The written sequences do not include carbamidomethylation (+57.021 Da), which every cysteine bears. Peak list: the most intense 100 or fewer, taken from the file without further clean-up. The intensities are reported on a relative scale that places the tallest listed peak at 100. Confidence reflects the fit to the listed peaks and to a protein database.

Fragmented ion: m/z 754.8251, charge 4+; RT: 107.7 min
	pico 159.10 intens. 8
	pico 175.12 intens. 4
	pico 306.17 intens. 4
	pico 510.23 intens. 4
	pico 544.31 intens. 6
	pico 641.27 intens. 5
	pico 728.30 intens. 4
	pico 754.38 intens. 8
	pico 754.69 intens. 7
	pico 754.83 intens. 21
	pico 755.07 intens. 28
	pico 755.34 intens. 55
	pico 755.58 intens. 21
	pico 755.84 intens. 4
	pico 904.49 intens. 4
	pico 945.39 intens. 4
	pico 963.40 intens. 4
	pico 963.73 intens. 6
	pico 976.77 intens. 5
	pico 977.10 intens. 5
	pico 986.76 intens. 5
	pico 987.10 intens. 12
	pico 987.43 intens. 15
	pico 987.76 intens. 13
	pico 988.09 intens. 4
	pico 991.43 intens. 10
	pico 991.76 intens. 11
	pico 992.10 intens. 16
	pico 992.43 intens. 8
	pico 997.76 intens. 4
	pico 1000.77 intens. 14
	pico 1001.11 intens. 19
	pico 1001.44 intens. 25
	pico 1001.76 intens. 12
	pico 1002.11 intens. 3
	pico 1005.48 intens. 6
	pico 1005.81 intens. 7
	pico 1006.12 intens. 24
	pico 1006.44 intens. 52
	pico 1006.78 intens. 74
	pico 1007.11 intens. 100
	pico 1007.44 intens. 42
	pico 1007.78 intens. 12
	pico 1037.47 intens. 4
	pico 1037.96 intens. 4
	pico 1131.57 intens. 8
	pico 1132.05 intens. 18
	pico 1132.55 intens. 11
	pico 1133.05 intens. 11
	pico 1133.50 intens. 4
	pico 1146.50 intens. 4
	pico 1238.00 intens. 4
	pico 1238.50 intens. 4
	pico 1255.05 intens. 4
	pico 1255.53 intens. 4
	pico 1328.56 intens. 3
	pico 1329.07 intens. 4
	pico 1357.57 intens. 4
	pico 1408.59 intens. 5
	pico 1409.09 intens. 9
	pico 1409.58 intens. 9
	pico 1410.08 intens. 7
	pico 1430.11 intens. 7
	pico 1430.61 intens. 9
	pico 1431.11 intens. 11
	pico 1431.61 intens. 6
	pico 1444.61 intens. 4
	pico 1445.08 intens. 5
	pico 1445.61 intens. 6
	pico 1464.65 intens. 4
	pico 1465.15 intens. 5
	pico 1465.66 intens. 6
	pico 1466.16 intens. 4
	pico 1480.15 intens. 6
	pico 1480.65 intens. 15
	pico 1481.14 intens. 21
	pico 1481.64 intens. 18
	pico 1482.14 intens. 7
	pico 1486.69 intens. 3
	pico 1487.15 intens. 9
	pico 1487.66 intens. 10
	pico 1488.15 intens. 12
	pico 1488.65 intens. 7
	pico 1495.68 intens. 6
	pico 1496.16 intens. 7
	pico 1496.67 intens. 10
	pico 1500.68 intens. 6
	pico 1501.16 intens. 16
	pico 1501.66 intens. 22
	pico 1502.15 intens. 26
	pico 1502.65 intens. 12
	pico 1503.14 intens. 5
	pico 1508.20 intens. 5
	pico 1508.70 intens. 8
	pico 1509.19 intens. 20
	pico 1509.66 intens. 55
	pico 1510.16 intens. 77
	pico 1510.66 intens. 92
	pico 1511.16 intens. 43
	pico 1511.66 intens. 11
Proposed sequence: LANVENVFHPVECSYCHSESMM(ox)GFR (99%)
Modified residues: oxidation on M22; Calculated mass: 3015.2772 Da; Intensity explained: 7%; Cleavages seen: 8 of 24; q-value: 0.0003; Protein: Dystrobrevin alpha (Dtna, Q9D2N4); Residues: 231-255; Precursor neutral mass: 3015.271 Da
Annotated peaks:
- z1+, 159.10
- y1+, 175.12
- z2+, 306.17
- z4+, 510.23
- c5+, 544.31
- z5+, 641.27
- z6+, 728.30
- prec++++, 754.83
- c8+, 904.49
- c17++, 1037.47
- c17++ 13C, 1037.96
- c24++, 1430.11
- c24++ 13C, 1430.61
- c24++ 13C2, 1431.11
- c24++ 13C3, 1431.61

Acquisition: Sample: Mus musculus. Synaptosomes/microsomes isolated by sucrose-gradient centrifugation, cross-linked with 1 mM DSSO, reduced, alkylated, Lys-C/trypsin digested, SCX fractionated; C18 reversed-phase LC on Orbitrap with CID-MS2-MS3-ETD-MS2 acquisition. Conditions of this sample: run type: fraction series; strain: C57BL/6; material: cerebellum; extract: synaptosome fraction; treatment: DSSO cross-linking; fraction: SCX fraction 18. Digestion of the proteins employed trypsin. Instrument = LTQ Orbitrap Elite; fragmentation = ETD.